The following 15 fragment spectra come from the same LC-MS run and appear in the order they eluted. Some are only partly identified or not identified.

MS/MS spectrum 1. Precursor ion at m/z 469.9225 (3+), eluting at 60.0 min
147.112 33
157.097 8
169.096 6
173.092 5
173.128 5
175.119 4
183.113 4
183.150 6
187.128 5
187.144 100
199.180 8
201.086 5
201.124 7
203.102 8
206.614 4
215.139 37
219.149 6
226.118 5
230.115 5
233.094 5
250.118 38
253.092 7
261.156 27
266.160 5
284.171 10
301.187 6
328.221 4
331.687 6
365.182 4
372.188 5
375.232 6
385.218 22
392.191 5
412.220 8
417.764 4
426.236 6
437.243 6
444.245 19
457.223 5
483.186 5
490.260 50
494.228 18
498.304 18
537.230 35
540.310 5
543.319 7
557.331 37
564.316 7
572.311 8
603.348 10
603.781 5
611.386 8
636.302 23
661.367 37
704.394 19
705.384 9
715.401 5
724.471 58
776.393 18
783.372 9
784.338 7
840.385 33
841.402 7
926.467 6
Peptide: KVTDLM[Oxidation]TLTQNK
Reliability: confident, 99%
Assigned peaks:
y4 490.260
b5 557.331
y1 147.112
y2 261.156
b4 444.245
y6 704.394
y5 603.348
b4-H2O 426.236
y3-NH3 372.188
b5-NH3 540.310

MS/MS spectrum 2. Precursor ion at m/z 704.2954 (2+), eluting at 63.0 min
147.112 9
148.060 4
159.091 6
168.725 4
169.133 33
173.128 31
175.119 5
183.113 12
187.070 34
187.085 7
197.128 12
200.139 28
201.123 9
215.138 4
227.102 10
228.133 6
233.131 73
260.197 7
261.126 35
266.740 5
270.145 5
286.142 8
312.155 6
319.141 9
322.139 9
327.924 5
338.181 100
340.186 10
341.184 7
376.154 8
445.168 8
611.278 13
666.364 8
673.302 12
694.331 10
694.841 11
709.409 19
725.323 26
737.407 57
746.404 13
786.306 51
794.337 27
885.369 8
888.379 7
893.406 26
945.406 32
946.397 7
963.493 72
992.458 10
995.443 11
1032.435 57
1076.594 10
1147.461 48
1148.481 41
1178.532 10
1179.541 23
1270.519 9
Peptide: M[Oxidation]LDSGYNSADYR
Reliability: confident, 99%
Assigned peaks:
y2 338.181
a2 233.131
y9 1032.435
y10 1147.461
b2 261.126
y8 945.406
y6 725.323
y5 611.278
b2-CH4SO 197.128
b4-H2O 445.168
b3 376.154
y7 888.379
b3-CH4SO 312.155
y1 175.119

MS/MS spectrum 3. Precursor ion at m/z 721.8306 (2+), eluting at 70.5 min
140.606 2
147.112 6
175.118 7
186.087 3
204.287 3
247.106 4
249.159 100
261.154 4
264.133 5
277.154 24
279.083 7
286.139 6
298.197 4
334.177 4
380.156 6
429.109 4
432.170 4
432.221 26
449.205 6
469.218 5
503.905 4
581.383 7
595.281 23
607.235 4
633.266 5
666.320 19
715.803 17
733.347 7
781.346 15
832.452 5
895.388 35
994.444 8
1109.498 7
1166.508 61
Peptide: YLGDVNDAYGNNK
Reliability: confident, 99%
Assigned peaks:
a2 249.159
y11 1166.508
y8 895.388
y4 432.221
b2 277.154
y5 595.281
y6 666.320
y7 781.346
y9 994.444
y10 1109.498
int(LGD) 286.139
y1 147.112
b4 449.205
b3 334.177
y2 261.154

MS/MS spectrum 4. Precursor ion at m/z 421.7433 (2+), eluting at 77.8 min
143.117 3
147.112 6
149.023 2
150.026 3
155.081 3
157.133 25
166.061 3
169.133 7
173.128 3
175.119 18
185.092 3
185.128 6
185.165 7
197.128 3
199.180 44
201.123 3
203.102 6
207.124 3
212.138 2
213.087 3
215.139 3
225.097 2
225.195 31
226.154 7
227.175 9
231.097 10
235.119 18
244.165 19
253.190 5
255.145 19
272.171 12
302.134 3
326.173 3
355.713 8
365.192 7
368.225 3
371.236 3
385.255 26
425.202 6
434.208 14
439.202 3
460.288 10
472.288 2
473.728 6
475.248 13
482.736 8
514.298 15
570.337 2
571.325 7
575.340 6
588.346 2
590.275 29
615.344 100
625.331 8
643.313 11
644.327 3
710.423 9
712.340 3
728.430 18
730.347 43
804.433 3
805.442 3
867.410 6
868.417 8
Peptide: NLTELPR
Reliability: probable, 90%
Assigned peaks:
y5 615.344
y3 385.255
y2-NH3 255.145
y6 728.430
y1 175.119
y4 514.298
y2 272.171
y6-H2O 710.423
y6-H2O 2+ 355.713
y3-NH3 368.225

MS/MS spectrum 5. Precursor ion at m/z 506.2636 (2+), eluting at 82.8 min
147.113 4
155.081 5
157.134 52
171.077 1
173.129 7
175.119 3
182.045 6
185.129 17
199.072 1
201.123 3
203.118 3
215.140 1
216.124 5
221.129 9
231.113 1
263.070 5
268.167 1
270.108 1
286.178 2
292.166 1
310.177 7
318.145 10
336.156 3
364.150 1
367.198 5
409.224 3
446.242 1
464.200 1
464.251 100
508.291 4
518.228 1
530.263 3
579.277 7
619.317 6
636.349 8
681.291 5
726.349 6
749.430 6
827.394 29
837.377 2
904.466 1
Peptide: AITFDPGYK
Reliability: confident, 99%
Assigned peaks:
y4 464.251
a2 157.134
y7 827.394
b2 185.129
int(PGY) 318.145
y2 310.177
y5 579.277
y6 726.349
y3 367.198
int(PG) 155.081
y1 147.113
b5-H2O 530.263
b3 286.178
b3-H2O 268.167
y4-H2O 446.242
y2-H2O 292.166
int(DPG) 270.108
int(TFD) 364.150
int(IT) 215.140

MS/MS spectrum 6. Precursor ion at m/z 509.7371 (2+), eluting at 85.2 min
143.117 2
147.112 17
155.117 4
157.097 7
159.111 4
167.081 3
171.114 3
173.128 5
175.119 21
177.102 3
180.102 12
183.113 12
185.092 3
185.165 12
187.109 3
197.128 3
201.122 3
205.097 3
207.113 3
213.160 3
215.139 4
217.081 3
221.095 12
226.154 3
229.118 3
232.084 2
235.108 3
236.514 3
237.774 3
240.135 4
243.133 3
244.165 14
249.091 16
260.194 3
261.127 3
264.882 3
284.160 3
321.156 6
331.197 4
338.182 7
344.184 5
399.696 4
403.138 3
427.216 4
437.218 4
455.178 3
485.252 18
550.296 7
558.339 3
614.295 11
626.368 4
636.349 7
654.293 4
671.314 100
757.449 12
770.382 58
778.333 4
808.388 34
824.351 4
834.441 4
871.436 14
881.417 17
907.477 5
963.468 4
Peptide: M[Oxidation]TVGEFYR
Reliability: confident, 99%
Assigned peaks:
y5 671.314
y6 770.382
y1 175.119
y3 485.252
b2 249.091
y7 871.436
a2 221.095
int(TV-H2O) 183.113
y4 614.295
int(VG) 157.097
y2 338.182
y2-NH3 321.156
int(TV-CO) 173.128
y7-H2O 2+ 427.216
y5-NH3 654.293
b2-CH4SO 185.092
b3-CH4SO 284.160
int(TV) 201.122

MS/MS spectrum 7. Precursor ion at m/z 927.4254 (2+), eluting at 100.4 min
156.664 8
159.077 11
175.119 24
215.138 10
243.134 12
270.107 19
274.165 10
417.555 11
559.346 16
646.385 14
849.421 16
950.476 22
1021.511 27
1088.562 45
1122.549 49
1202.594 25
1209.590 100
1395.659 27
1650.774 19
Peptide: DTAGNWSTATSQATWTR
Reliability: probable, 90%
Assigned peaks:
y11 1209.590
y10 1122.549
y9 1021.511
y12 1395.659
y1 175.119
y8 950.476
b3-H2O 270.107
y7 849.421

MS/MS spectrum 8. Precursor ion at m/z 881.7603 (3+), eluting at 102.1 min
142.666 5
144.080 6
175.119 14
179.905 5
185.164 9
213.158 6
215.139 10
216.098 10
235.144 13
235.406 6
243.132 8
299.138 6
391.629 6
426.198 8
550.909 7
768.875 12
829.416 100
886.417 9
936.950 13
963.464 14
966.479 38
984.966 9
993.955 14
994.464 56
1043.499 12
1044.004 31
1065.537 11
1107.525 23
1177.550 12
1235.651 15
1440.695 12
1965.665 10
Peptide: LTNTGAVDTSFGEDGLVHPGGNLTDR
Reliability: probable, 90%
Assigned peaks:
y8 829.416
y9 966.479
b11 1107.525
y12 1235.651
y19 2+ 993.955
y1 175.119
b24 2+ 1177.550
y15 2+ 768.875
y20 2+ 1043.499
y10 1065.537
int(TN) 216.098
b2 215.139
b20 2+ 984.966
int(LV-CO) 185.164
int(LV) 213.158

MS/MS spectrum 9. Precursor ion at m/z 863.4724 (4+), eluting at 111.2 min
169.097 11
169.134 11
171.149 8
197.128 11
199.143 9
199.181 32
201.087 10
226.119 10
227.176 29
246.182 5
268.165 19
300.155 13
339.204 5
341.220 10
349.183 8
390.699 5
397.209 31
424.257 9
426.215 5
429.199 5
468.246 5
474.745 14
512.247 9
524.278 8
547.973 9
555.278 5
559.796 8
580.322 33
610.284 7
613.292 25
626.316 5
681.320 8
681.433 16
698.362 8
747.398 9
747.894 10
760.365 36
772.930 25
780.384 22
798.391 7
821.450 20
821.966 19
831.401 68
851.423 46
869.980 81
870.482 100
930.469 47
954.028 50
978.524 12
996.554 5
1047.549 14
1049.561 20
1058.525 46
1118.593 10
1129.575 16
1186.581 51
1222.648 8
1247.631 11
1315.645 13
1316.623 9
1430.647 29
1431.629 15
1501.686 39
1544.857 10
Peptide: VVPGAPASEAVAPVAEVPAPPPPKPEPSMPPAAVVK
Reliability: probable, 90%
Assigned peaks:
y17 2+ iso1 870.482
y17 2+ 869.980
y19 2+ 954.028
y17 3+ 580.322
int(PVAE) 397.209
y15 2+ 772.930
b12 1049.561
y16 2+ 821.450
int(VAP) 268.165
y7 681.433
int(EAV) 300.155
b11 978.524
y7 2+ 341.220
int(PGA) 226.119
y16 3+ 547.973
b5 424.257
b2 199.143
y12 1222.648
a2 171.149
y2 246.182
int(PASEAV) 555.278
y10 996.554
int(AVAP) 339.204
Further peaks fit a co-eluting peptide: LLADEGAQVAFTYSSR (2+, m/z 864.43): b2 227.176, y3 349.183, y4 512.247, y5 613.292, y6 760.365, y7 831.401, y8 930.469, y9 1058.525, y11 1186.581, y13 1430.647, y14 1501.686

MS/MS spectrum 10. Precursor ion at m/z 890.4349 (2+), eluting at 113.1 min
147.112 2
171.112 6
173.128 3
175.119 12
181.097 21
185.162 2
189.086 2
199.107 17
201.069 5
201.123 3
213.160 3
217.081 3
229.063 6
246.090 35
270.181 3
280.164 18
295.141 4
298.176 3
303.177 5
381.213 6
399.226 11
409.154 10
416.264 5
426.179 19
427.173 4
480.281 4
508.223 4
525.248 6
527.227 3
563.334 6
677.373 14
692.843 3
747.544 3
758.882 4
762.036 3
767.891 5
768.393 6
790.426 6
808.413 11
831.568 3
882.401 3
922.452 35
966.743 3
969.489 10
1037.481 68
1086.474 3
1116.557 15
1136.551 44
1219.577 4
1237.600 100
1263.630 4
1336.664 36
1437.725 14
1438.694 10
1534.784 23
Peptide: MNPTVTVDNMNFIQR
Reliability: probable, 90%
Assigned peaks:
y10 1237.600
y8 1037.481
y9 1136.551
y11 1336.664
b2 246.090
y7 922.452
int(PT-H2O) 181.097
b4-H2O 426.179
int(PTV-H2O) 280.164
int(PT) 199.107
y12 1437.725
y5 677.373
y1 175.119
int(PTVT) 399.226
y6 808.413
b5-H2O 525.248
int(PT-CO) 171.112
y4 563.334
b2-NH3 229.063
y13 2+ iso1 768.393
y3 416.264
y2 303.177
y13 2+ 767.891
y13-H2O 2+ 758.882
y10-H2O 1219.577
int(PTV) 298.176
int(TV) 201.123
int(TV-CO) 173.128

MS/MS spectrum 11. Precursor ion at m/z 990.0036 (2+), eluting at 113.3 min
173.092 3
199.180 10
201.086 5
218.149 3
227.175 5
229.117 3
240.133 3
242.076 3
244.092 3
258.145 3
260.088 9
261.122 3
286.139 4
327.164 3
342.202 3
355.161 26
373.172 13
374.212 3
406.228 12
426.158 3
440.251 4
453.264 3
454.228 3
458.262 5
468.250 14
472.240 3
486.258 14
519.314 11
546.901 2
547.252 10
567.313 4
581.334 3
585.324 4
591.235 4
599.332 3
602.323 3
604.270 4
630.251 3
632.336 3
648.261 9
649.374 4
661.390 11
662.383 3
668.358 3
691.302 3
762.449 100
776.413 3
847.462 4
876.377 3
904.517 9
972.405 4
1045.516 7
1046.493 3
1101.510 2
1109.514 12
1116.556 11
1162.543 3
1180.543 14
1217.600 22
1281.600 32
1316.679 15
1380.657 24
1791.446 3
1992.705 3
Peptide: ILDGSIVTADM[Oxidation]ADAAITSAK
Reliability: confident, 99%
Assigned peaks:
y13 1281.600
y14 1380.657
y13-CH4SO 1217.600
b5-H2O 468.250
y12 1180.543
b5 486.258
int(LDGS) 373.172
y11 1109.514
y4 406.228
y5 519.314
y7 661.390
y12-CH4SO 1116.556
a2 199.180
int(DGS) 260.088
y11-CH4SO 1045.516
a5 458.262
b2 227.175
int(LDG) 286.139
y9 847.462
int(GSI) 258.145
b3 342.202
y8 776.413
y12-H2O 1162.543
b6-H2O 581.334
int(GSI-H2O) 240.133
int(DGS-H2O) 242.076
b6 599.332
y2 218.149

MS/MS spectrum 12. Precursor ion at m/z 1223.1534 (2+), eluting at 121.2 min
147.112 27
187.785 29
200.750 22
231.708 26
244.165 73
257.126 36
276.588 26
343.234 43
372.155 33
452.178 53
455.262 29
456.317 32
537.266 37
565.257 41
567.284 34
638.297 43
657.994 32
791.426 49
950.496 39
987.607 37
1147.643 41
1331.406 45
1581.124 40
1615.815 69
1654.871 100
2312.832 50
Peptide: IISSGGYISANTGNAVDANAILVPK
Reliability: possible, 60%
Assigned peaks:
y17 1654.871
y2 244.165
b8 791.426
y3 343.234
int(ANA) 257.126
y4 456.317
y1 147.112

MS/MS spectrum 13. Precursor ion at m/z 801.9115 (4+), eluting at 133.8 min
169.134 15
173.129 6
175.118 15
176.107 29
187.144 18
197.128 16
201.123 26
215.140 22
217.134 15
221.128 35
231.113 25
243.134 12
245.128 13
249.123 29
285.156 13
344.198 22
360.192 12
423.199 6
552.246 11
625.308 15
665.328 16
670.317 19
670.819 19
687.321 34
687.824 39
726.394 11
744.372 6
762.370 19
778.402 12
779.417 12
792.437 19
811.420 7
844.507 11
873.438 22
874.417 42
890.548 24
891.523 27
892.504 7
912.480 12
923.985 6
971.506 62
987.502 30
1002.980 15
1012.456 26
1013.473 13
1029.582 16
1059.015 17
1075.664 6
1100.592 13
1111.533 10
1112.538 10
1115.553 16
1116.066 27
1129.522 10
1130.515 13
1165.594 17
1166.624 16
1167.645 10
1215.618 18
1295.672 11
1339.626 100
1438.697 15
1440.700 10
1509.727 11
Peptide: FTLENGLTVLLLEDHAVPMVSYHTWYR
Reliability: probable, 90%
Assigned peaks:
y10 1339.626
a2 221.128
b2 249.123
y7 1012.456
b2-H2O 231.113
b3-H2O 344.198
y10 2+ iso1 670.819
y5 762.370
y10 2+ 670.317
y20 2+ 1215.618
y17 2+ 1059.015
y18 2+ 1115.553
y1 175.118
y4 625.308
y11 1438.697
int(NGL) 285.156
y12 1509.727
y8 iso1 1112.538
y8 1111.533
int(DHAV) 423.199

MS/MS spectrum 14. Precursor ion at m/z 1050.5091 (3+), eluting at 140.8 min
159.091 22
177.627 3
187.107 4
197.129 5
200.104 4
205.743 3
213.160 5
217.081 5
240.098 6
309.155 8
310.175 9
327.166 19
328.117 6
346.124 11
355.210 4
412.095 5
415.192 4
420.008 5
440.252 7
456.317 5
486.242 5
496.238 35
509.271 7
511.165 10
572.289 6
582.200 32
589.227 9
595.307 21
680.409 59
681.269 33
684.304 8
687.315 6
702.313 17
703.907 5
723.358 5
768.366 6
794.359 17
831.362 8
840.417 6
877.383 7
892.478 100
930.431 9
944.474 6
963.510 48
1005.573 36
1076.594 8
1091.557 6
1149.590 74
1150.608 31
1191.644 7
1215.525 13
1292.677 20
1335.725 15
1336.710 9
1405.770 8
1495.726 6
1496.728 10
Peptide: SEEWGIEVGDIPTQLC[Carbamidomethyl]SVWAPSLVGEYK
Reliability: probable, 90%
Assigned peaks:
y8 892.478
y10 1149.590
y9 963.510
y4 496.238
W immonium 159.091
y5 595.307
int(PTQ) 327.166
b6 702.313
b3 346.124
y13 iso1 1496.728
b5 589.227
b8 930.431
y2 310.175
int(PTQ-H2O) 309.155
b7 831.362
b6-H2O 684.304
int(IPTQ) 440.252
int(PTQLC[Carbamidomethyl]S) 687.315
y13 1495.726
b3-H2O 328.117
b2 217.081
int(LV) 213.160
int(SV) 187.107

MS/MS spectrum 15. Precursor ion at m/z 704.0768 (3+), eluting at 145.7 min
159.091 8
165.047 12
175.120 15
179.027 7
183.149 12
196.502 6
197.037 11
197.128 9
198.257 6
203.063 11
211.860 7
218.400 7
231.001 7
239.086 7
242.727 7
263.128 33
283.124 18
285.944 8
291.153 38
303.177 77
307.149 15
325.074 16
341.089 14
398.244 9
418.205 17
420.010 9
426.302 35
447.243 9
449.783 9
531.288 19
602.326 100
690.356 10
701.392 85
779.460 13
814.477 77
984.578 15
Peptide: LTIPLSTAITDGIIVALDGAR
Reliability: probable, 90%
Assigned peaks:
y6 602.326
y7 701.392
y8 814.477
y3 303.177
y5 531.288
y4 418.205
y1 175.120
y10 984.578
b8-H2O 779.460
b2-H2O 197.128

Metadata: Sample details: organism: Bdellovibrio bacteriovorus; material: cells; extract: whole cell extract; method: Q Exactive, HCD, 120 min gradient. Digestion was done with trypsin. Fragmentation was done with HCD.